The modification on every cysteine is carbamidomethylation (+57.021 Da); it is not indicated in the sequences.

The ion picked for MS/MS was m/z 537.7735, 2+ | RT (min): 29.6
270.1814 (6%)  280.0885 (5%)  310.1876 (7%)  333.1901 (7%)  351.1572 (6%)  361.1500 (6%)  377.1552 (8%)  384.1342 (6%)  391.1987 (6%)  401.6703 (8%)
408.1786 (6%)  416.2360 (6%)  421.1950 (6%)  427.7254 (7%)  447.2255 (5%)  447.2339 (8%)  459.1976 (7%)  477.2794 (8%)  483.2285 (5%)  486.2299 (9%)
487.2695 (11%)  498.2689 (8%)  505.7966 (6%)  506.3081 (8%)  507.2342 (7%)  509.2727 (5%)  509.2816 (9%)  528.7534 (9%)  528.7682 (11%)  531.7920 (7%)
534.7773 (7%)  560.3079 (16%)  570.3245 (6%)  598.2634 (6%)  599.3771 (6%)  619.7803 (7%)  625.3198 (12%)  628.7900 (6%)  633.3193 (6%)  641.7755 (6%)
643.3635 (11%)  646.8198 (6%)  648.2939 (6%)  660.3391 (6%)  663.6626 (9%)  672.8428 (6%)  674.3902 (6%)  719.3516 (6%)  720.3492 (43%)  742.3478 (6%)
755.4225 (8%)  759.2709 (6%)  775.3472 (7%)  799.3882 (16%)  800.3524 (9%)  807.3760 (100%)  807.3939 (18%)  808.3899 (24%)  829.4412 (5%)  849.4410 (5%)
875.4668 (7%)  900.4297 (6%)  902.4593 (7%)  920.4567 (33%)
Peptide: GPLSCLNSAR (confidence 99%)
PTMs: only the fixed ones
Backbone bonds with an ion: 7 of 9
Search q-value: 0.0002
Neutral mass: 1073.532 Da
Stretches of unproven order: G1-P2, S8-A9
Fragment ions: 333.1901 y(3) | 447.2339 y(4) | 528.7682 precursor-H2O++ | 560.3079 y(5) | 720.3492 y(6) | 742.3478 b(7) | 807.3760 y(7) | 900.4297 b(9) | 902.4593 y(8)-H2O | 920.4567 y(8)

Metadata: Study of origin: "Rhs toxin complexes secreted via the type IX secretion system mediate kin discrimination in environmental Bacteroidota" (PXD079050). Species sampled: Chryseobacterium nematophagum. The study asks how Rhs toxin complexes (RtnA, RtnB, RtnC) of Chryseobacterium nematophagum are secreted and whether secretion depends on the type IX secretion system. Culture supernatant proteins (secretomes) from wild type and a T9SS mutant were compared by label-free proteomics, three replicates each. Conditions of this sample: material: culture supernatant (secreted proteins); time: overnight culture; extract: TCA precipitation. The peptides result from digestion with trypsin. Instrument = timsTOF HT.